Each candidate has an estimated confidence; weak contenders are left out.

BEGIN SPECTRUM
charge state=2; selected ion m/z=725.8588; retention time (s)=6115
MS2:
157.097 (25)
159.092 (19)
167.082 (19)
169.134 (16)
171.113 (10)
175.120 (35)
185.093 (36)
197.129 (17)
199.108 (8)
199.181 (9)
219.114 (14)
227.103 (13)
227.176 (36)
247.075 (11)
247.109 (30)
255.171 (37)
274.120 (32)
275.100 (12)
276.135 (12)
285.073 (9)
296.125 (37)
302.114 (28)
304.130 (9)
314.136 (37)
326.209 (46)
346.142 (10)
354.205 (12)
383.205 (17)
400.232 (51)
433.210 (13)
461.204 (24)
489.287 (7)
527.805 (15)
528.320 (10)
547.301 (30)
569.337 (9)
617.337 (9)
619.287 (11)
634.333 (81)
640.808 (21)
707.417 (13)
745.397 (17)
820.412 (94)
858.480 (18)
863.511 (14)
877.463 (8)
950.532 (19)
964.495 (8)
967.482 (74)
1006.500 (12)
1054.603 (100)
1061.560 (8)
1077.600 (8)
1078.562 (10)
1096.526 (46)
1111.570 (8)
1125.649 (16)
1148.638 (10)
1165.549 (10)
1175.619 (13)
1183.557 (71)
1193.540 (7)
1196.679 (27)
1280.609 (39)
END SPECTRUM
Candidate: GLPSEFWSFPQR - 99%
Elemental formula: C69H95N17O18
Mass error: -0.7 ppm
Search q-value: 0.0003
Measured neutral mass: 1449.703 Da
Ions assigned: y1 (175.120), y3 (400.232), y4 (547.301), y5 (634.333), y6 (820.412), y7 (967.482), y8 (1096.526), y9 (1183.557), y10 (1280.609), y10 2+ (640.808), b2 (171.113), y3-NH3 (383.205), y9-H2O (1165.549), int. PSE-H2O (296.125), int. PSE (314.136), int. PSEF (461.204), imm. W (159.092)

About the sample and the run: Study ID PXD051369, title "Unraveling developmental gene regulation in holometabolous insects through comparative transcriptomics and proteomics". This sample is of Bombyx mori origin. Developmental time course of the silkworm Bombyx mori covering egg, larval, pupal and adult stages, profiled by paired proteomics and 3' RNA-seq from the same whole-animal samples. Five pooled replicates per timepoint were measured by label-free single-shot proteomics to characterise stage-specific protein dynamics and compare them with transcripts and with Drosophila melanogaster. The sample: material: whole animal; time: pupa, day 3 post-pupation; stage: pupa. The peptides result from digestion with trypsin. Setup: Orbitrap Exploris 480, HCD.